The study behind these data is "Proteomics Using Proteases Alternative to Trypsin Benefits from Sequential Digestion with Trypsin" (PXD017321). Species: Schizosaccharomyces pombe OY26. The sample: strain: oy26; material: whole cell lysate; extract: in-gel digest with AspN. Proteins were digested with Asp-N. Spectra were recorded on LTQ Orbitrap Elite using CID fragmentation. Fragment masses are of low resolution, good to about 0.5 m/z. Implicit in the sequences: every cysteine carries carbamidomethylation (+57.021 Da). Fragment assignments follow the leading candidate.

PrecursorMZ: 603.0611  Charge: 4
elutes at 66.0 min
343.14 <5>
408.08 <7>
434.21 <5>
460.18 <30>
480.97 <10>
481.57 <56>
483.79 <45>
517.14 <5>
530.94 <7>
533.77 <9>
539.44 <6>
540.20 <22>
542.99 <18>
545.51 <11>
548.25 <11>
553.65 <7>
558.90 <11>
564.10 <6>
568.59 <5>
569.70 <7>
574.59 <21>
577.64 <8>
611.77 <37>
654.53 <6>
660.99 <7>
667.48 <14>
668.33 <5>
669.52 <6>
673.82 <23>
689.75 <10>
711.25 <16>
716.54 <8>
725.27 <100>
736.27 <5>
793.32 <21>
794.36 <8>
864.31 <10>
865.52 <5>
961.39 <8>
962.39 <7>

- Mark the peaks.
  - y4, 434.21
- b12^3, 460.18
- y10^2, 481.57
- b13^3, 483.79
- b9^2, 542.99
- y12^2, 545.51
- y5, 548.25
- b16^3, 558.90
- b17^3, 577.64
- b10^2, 611.77
- b11^2, 660.99
- b12^2, 689.75
- b13^2, 725.27
- y7, 736.27
- y8, 793.32
- y8+i, 794.36
- y9, 864.31
- y10, 961.39

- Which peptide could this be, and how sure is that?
  DERMRVAIIHVGAPAGGMNSATR
Estimated confidence: very high, 99%